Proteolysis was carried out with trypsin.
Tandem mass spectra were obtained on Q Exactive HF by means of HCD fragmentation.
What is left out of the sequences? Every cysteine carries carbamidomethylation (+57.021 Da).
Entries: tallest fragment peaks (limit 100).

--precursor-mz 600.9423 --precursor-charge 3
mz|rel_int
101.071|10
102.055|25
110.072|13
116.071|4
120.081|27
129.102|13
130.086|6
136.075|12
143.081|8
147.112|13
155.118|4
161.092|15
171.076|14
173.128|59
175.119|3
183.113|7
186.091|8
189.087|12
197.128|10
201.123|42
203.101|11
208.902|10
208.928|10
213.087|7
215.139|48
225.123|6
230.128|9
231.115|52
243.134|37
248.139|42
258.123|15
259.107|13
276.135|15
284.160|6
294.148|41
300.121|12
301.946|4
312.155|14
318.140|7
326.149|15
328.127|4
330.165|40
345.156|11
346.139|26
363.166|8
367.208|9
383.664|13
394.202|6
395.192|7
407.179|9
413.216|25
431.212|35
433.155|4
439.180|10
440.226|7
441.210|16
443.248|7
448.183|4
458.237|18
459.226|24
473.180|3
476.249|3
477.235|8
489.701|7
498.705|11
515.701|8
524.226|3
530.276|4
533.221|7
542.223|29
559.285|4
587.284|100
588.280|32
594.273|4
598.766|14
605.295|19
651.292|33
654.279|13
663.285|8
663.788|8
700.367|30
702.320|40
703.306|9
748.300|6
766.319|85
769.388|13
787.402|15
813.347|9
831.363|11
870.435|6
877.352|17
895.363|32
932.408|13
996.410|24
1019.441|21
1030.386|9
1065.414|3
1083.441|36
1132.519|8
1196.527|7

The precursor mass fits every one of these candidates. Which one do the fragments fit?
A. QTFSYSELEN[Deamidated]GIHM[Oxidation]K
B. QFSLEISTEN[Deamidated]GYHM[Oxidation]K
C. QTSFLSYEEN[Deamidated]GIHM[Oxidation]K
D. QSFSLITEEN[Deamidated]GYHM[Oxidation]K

B, namely QFSLEISTEN[Deamidated]GYHM[Oxidation]K.

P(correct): 0.99
Matched peaks: a1 at 101.07 | E immonium at 102.06 | H immonium at 110.07 | F immonium at 120.08 | y1-H2O at 129.10 | y1-NH3 at 130.09 | Y immonium at 136.08 | y1 at 147.11 | int. ST-CO at 161.09 | int. ST-H2O at 171.08 | int. SL-CO at 173.13 | int. SL-H2O at 183.11 | int. ST at 189.09 | int. SL at 201.12 | int. LE-CO at 215.14 | int. LE-H2O at 225.12 | int. LE at 243.13 | a2 at 248.14 | b2-H2O at 258.12 | b2-NH3 at 259.11 | b2 at 276.14 | y2 at 294.15 | int. SLE-H2O at 312.16 | y5++ at 326.15 | int. SLE at 330.17 | b3-H2O at 345.16 | b3-NH3 at 346.14 | b3 at 363.17 | y3-CH4SO at 367.21 | y6++ at 383.66 | y3 at 431.21 | int. STEN[Deamidated] at 433.16 | y7-H2O++ at 439.18 | int. SLEI at 443.25 | y7++ at 448.18 | b4-H2O at 458.24 | b4-NH3 at 459.23 | int. N[Deamidated]GYH at 473.18 | b4 at 476.25 | int. FSLE at 477.24 | y8-H2O++ at 489.70 | y8++ at 498.71 | y4-CH4SO at 530.28 | y9-H2O++ at 533.22 | y9++ at 542.22 | b5-H2O at 587.28 | y4 at 594.27 | y10++ at 598.77 | b5 at 605.30 | y5 at 651.29 | y11-H2O++ at 654.28 | y11++ at 663.29 | y11++ isotope at 663.79 | b6-H2O at 700.37 | y6-CH4SO at 702.32 | y6 at 766.32 | b7-H2O at 787.40 | y7-CH4SO at 831.36 | y7-H2O at 877.35 | y7 at 895.36 | y8-CH4SO at 932.41 | y8 at 996.41 | y9-CH4SO at 1019.44 | y9 at 1083.44 | b10-H2O at 1132.52 | y10 at 1196.53